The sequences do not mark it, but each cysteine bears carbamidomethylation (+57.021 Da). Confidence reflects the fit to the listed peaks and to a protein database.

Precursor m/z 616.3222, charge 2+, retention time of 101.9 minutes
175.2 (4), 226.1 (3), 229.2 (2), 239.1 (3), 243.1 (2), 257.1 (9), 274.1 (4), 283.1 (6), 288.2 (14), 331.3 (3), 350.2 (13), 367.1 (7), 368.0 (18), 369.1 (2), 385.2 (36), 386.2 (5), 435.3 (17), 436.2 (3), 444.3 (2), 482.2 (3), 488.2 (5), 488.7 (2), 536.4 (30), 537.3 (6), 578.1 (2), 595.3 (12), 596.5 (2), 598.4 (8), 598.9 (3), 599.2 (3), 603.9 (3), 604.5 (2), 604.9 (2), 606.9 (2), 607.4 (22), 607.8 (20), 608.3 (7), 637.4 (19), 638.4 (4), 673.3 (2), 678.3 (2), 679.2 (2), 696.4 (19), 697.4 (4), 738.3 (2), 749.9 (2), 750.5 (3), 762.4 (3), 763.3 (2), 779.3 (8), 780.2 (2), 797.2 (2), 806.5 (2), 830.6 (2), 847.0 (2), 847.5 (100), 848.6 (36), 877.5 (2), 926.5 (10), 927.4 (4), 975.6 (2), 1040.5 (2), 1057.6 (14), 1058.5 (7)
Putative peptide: [+27.9949]-GGNQPLTTFLR (high)
Formula: C54H86N16O17 | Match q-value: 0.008 | Organism: Prymnesium parvum | Precursor neutral mass: 1230.630 Da | Order not shown by the fragments: G1-N3
Peak assignments: y1 175.2 | b3-H2O 239.1 | b3 257.1 | y2 288.2 | b4-H2O 367.1 | b4-NH3 368.0 | b4-NH3 13C 369.1 | b4 385.2 | b4 13C 386.2 | y3 435.3 | y3 13C 436.2 | b5 482.2 | y8^2 488.2 | y4 536.4 | y4 13C 537.3 | b6 595.3 | b6 13C 596.5 | p-H2O^2 607.4 | y5 637.4 | y5 13C 638.4 | b7 696.4 | b7 13C 697.4 | y6 750.5 | b8-H2O 779.3 | b8-H2O 13C 780.2 | y7 847.5 | y7 13C 848.6 | b9-H2O 926.5 | b10 1057.6 | b10 13C 1058.5

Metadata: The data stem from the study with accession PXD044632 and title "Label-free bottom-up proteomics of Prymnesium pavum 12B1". The origin of the sample is Prymnesium parvum. Experimental condition: strain: 12B1; material: lyophilized cell pellet; extract: tryptic peptides (urea/SDS lysate). The sample was digested using trypsin. Spectra were recorded on Orbitrap Fusion using CID fragmentation. Fragment masses are of low resolution, good to about 0.5 m/z.